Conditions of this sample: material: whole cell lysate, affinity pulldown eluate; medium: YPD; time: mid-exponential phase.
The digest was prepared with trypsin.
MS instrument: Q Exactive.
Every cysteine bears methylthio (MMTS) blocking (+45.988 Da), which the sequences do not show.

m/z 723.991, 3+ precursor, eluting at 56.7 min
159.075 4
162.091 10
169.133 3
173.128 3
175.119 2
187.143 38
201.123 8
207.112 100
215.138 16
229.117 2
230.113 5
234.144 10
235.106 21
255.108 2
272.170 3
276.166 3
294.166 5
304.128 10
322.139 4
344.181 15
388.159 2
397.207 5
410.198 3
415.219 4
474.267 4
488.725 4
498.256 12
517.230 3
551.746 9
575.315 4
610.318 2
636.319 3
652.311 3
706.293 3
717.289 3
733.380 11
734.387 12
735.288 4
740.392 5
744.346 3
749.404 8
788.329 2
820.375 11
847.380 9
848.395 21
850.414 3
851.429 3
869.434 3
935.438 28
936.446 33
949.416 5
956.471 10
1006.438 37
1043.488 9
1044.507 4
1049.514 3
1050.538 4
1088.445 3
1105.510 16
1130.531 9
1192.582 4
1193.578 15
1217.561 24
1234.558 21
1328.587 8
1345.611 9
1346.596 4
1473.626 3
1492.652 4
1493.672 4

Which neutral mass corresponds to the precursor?
The value is 2168.951 Da, the product of (m/z − 1.00728) and 3.

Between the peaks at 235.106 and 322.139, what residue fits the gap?
Observed 87.033, residue mass 87.032, matched to serine (S).

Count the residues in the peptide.
Length: 19 residues.

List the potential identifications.
SFSAGNNFQSSSSEK[+114.0317]TYSK (90%)

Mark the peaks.
a2 at 207.112 | y2 at 234.144 | b2 at 235.106 | b3-H2O at 304.128 | b3 at 322.139 | y3 at 397.207 | y4 at 498.256 | y5 at 740.392 | y6-H2O at 851.429 | y6 at 869.434 | y7 at 956.471 | y8 at 1043.488 | y9 at 1130.531 | y10 at 1217.561 | y11-NH3 at 1328.587 | y11 at 1345.611 | y12 at 1492.652